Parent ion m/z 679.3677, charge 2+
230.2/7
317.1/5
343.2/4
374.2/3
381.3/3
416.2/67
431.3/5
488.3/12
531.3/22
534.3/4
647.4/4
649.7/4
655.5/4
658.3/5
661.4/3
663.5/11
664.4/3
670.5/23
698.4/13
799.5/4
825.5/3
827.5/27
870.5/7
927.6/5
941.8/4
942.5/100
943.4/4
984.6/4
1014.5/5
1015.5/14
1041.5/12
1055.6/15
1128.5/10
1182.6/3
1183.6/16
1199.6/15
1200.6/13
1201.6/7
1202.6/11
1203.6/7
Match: [TMT6plex]-SGGGPLEDLQR
P(correct): 0.99
PTMs: a TMT 6/10/11-plex tag on the N-terminus; Elemental formula: C54[13C]4H97N16[15N]O20; Calculated monoisotopic mass: 1356.7200 Da; Error: +0.6 ppm; Share of listed intensity explained: 70%; Bonds covered: 9 of 10; From protein: Protein mono-ADP-ribosyltransferase PARP10 (PARP10, Q53GL7)
Peak identities: 317.1 = b1; 374.2 = b2; 416.2 = y3; 431.3 = b3; 488.3 = b4; 531.3 = y4; 670.5 = p-H2O++; 698.4 = b6; 799.5 = a7; 827.5 = b7; 870.5 = y7; 927.6 = y8; 942.5 = b8; 943.4 = b8 isotope; 984.6 = y9; 1041.5 = y10; 1055.6 = b9; 1183.6 = b10

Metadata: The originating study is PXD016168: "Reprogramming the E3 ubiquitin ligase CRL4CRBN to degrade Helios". Taxon: Homo sapiens. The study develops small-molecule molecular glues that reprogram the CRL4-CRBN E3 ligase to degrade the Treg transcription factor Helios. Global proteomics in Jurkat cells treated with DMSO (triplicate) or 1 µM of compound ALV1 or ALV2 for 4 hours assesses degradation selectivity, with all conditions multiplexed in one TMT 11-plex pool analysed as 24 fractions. Sample details: run type: fraction series; strain: Jurkat; material: cells; health: T-cell acute lymphoblastic leukemia cell line; time: 4 hours; tmt channels: vehicle (DMSO) x3, ALV1 1 µM, ALV2 1 µM; fraction: 3. Protease for the digest: trypsin. Instrument and fragmentation method: Orbitrap Fusion Lumos, CID. Expect fragment mass errors of up to 0.5 m/z.